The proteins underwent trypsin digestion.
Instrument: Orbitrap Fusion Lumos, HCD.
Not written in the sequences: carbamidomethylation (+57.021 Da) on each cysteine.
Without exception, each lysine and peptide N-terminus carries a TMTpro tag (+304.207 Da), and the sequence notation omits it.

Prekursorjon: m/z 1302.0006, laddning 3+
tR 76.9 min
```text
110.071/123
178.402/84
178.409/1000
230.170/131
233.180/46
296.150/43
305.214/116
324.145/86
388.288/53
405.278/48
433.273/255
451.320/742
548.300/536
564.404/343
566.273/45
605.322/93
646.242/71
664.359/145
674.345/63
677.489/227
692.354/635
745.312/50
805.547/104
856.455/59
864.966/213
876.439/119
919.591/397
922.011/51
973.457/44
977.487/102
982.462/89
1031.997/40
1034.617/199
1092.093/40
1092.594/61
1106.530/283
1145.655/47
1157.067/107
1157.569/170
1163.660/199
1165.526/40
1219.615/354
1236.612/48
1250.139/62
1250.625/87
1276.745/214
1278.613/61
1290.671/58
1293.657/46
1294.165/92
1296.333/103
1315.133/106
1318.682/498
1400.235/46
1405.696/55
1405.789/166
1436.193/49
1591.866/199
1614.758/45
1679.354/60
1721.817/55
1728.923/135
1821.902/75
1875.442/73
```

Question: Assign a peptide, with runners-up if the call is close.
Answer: QDGSPSTELVSGGSDNQVIHWEIEDNQLLK
Estimated confidence: confident, 99%
Next best: none in contention

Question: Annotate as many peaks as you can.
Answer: 451.320 y1, 564.404 y2, 677.489 y3, 805.547 y4, 919.591 y5, 1034.617 y6, 1163.660 y7, 1276.745 y8, 1405.789 y9, 1591.866 y10, 1728.923 y11, 864.966 y11++, 1092.093 y15++, 1250.139 y19++, 1293.657 y20++, 433.273 b1, 548.300 b2, 605.322 b3, 692.354 b4, 876.439 b6, 977.487 b7, 1106.530 b8, 1219.615 b9, 1318.682 b10, 1721.817 b15, 1157.067 b20++, 1145.655 y7-H2O, 856.455 y11-NH3++, 674.345 b4-H2O, 405.278 a1, 664.359 a4, 1296.333 parent-NH3+++, 296.150 internal HW-CO, 324.145 internal HW, 566.273 internal IHWE, 110.071 imm. H, 305.214 tag ion, 1092.594 y15++ M+1, 1157.569 b20++ M+1, 1294.165 y20++ M+1

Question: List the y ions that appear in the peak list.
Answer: y1, y2, y3, y4, y5, y6, y7, y8, y9, y10, y11, y15, y19 and y20.